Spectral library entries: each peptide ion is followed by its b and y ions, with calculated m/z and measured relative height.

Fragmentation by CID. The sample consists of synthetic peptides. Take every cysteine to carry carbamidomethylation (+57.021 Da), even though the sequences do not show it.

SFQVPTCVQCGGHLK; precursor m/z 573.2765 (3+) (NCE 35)
199.1315 1 y3++
235.1077 10 b2
256.1530 1 y5++
260.1969 42 y2
336.1683 1 y6++
363.1663 10 b3
397.2558 1 y3
400.1976 1 y7++
449.7318 1 y8++
454.2773 1 y4
462.2347 14 b4
511.2987 2 y5
559.2875 2 b5
580.2710 1 y10++
628.7974 70 y11++
660.3351 2 b6
678.3315 42 y12++
729.8163 1 b13++
742.3608 100 y13++
786.3583 2 b14++
799.3879 1 y7
815.8951 1 y14++
820.3658 1 b7
898.4564 1 y8
919.4342 1 b8
1047.4928 1 b9
1256.5874 1 y11
1264.5449 1 b11

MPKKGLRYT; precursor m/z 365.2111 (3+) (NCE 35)
120.0655 1 y1
179.1014 1 b3++
220.1186 1 y3++
229.1005 1 b2
243.1489 1 b4++
271.6596 1 b5++
283.1288 1 y2
305.1714 1 y5++
328.2016 1 b6++
357.1955 1 b3
369.2189 1 y6++
406.2522 1 b7++
433.2664 4 y7++
439.2299 1 y3
481.7927 100 y8++
485.2905 1 b4
487.7838 1 b8++
542.3119 1 b5
552.3140 1 y4
609.3355 2 y5
655.3960 1 b6
737.4304 3 y6
865.5254 1 y7

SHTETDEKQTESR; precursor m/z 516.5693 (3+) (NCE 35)
163.5766 1 b3++
175.1190 3 y1
196.1004 1 y3++
225.0982 26 b2
228.0979 1 b4++
262.1510 24 y2
310.6536 3 y5++
326.1459 3 b3
336.1352 1 b6++
374.7010 5 y6++
391.1936 5 y3
400.6565 1 b7++
439.2223 97 y7++
455.1885 4 b4
492.2412 20 y4
496.7358 6 y8++
528.7333 1 b9++
547.2596 13 y9++
556.2361 3 b5
579.2571 2 b10++
611.7809 13 y10++
620.2998 28 y5
643.7784 13 b11++
662.3047 100 y11++
671.2631 42 b6
687.2944 4 b12++
730.8342 1 y12++
748.3948 2 y6
800.3057 10 b7
877.4374 1 y7
928.4007 4 b8
992.4644 1 y8
1056.4592 1 b9
1093.5120 1 y9
1222.5546 1 y10

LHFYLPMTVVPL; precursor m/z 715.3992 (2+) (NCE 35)
229.1547 25 y2
251.1503 1 b2
328.2231 4 y3
386.2130 1 b6++
398.2187 1 b3
427.2915 1 y4
502.2571 1 b8++
528.3392 2 y5
551.7913 8 b9++
561.2820 2 b4
601.3256 20 b10++
649.8519 10 b11++
658.8572 4 y11++
659.3796 2 y6
674.3661 12 b5
756.4324 7 y7
771.4188 1 b6
869.5165 2 y8
902.4593 2 b7
1003.5070 1 b8
1032.5798 1 y9
1102.5754 12 b9
1179.6482 1 y10
1201.6438 100 b10
1298.6965 1 b11
1316.7072 1 y11

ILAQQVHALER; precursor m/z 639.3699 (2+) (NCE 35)
227.1754 7 b2
298.2125 3 b3
304.1616 5 y2
313.1745 3 y5++
362.7086 1 y6++
417.2456 13 y3
426.2711 5 b4
426.7379 5 y7++
431.2507 1 b8++
488.2827 31 y4
490.7672 8 y8++
526.2858 100 y9++
552.3140 1 b10++
554.3297 5 b5
582.8278 34 y10++
625.3416 69 y5
653.3981 5 b6
724.4100 39 y6
790.4570 16 b7
852.4686 42 y7
861.4941 9 b8
974.5782 7 b9
980.5272 14 y8
1051.5643 28 y9
1103.6207 8 b10
1164.6484 1 y10

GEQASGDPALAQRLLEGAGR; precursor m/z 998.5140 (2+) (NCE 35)
303.1775 1 y3
315.1299 1 b3
360.1990 6 y4
386.1670 1 b4
473.1991 1 b5
489.2416 1 y5
530.2205 1 b6
535.8069 1 y10++
592.3489 1 y11++
602.3256 2 y6
641.3127 1 b13++
645.2474 1 b7
676.3939 100 y13++
715.4097 3 y7
742.3002 1 b8
754.3968 1 b15++
762.4181 1 y15++
805.9341 1 y16++
813.3373 1 b9
841.4526 1 y17++
847.4288 1 b17++
871.5108 1 y8
882.9474 1 b18++
905.4819 7 y18++
911.4581 1 b19++
926.4214 1 b10
970.0032 1 y19++
1070.6066 1 y10
1125.5171 1 b12
1183.6906 1 y11
1254.7277 1 y12
1281.6182 1 b13
1351.7805 2 y13
1394.7023 1 b14
1466.8074 1 y14
1507.7864 1 b15
1523.8289 1 y15
1610.8608 1 y16
1636.8290 4 b16
1681.8979 1 y17
1693.8503 1 b17
1764.8875 1 b18
1809.9565 1 y18
1821.9089 1 b19

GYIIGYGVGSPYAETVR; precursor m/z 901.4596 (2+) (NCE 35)
274.1874 1 y2
334.1761 6 b3
375.2350 5 y3
447.2602 4 b4
490.2458 2 y9++
504.2776 8 y4
504.2816 8 b5
539.7800 1 y10++
568.2908 1 y11++
575.3148 6 y5
667.3450 17 b6
678.3331 3 y13++
724.3665 8 b7
734.8752 22 y14++
738.3781 2 y6
791.4172 6 y15++
823.4349 39 b8
835.4308 52 y7
872.9489 1 y16++
880.4564 18 b9
922.4629 39 y8
967.4883 19 b10
979.4843 100 y9
1064.5411 1 b11
1078.5527 16 y10
1135.5742 52 y11
1227.6045 3 b12
1298.6376 18 y12
1298.6416 18 b13
1355.6591 29 y13
1427.6842 6 b14
1468.7430 4 y14
1528.7318 2 b15
1581.8271 1 y15
1627.8003 3 b16

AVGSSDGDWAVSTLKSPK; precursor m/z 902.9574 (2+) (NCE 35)
315.1663 1 b4
331.1976 13 y3
402.1983 1 b5
459.2926 7 y4
465.7846 1 y9++
517.2253 12 b6
558.8242 3 y10++
572.3766 10 y5
574.2467 1 b7
616.3377 5 y11++
644.8484 16 y12++
673.4243 14 y6
689.2737 22 b8
702.3619 8 y13++
737.8622 4 b15++
745.8779 13 y14++
760.4564 75 y7
781.3783 2 b16++
789.3939 20 y15++
817.9047 99 y16++
829.9047 7 b17++
859.5247 51 y8
867.4388 15 y17++
875.3530 18 b9
930.5618 48 y9
946.3901 13 b10
1045.4585 19 b11
1116.6411 100 y10
1132.4906 3 b12
1231.6681 9 y11
1233.5382 2 b13
1288.6896 76 y12
1346.6223 9 b14
1403.7166 18 y13
1474.7173 6 b15
1490.7485 17 y14
1561.7493 25 b16
1577.7805 2 y15
1634.8020 10 y16
1658.8020 1 b17
1733.8705 1 y17

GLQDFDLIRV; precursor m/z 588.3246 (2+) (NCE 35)
171.1128 1 b2
274.1874 32 y2
299.1714 4 b3
381.7291 1 y6++
387.2714 12 y3
414.1983 4 b4
439.2425 1 y7++
500.3555 8 y4
503.2718 42 y8++
529.7851 100 b9++
559.8138 1 y9++
561.2667 9 b5
615.3824 16 y5
676.2937 4 b6
762.4509 10 y6
789.3777 7 b7
877.4778 21 y7
902.4618 25 b8
1005.5364 4 y8
1058.5629 2 b9

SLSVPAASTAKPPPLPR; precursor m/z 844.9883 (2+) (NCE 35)
272.1717 2 y2
288.1554 2 b3
385.2558 1 y3
387.2238 1 b4
438.2767 1 y8++
482.3085 2 y4
484.2766 1 b5
507.2849 1 b11++
532.3166 2 y10++
555.3137 1 b6
579.3613 6 y5
603.3537 2 y12++
604.3377 1 b13++
626.3508 2 b7
651.8801 71 y13++
652.8641 10 b14++
676.4141 100 y6
701.4142 9 y14++
709.4061 1 b15++
713.3828 2 b8
744.9303 17 y15++
801.4723 3 y16++
804.5090 13 y7
814.4305 4 b9
875.5461 6 y8
885.4677 2 b10
976.5938 7 y9
1013.5626 8 b11
1063.6259 13 y10
1110.6154 3 b12
1134.6630 3 y11
1205.7001 3 y12
1207.6681 1 b13
1302.7528 43 y13
1304.7208 9 b14
1401.8213 1 y14
1417.8049 3 b15
1488.8533 1 y15
1514.8577 1 b16

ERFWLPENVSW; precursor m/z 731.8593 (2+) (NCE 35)
205.0972 1 y1
286.1510 7 b2
292.1292 52 y2
366.6950 1 b5++
391.1976 4 y3
415.2214 1 b6++
433.2194 6 b3
505.2405 5 y4
536.7642 6 b8++
619.2987 63 b4
629.8144 63 b10++
634.2831 3 y5
667.3380 1 y10++
731.3359 1 y6
732.3828 40 b5
829.4355 4 b6
844.4199 29 y7
958.4781 14 b7
1030.4993 4 y8
1072.5210 13 b8
1171.5895 100 b9
1177.5676 7 y9
1258.6215 36 b10
1333.6688 1 y10

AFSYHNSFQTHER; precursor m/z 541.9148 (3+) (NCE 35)
175.1190 4 y1
219.1128 17 b2
221.1139 3 y3++
271.6377 4 y4++
303.6372 1 b5++
304.1616 7 y2
306.1448 7 b3
335.6670 2 y5++
360.6586 1 b6++
404.1747 1 b7++
409.2012 4 y6++
441.2205 21 y3
452.7172 6 y7++
469.2082 100 b4
477.7089 4 b8++
509.7387 24 y8++
542.2681 1 y4
592.2620 3 b10++
606.2671 6 b5
670.3267 28 y5
720.3100 2 b6
807.3420 6 b7
817.3951 4 y6
904.4272 5 y7
954.4105 5 b8
1018.4701 9 y8
1082.4690 2 b9
1155.5291 1 y9
1183.5167 1 b10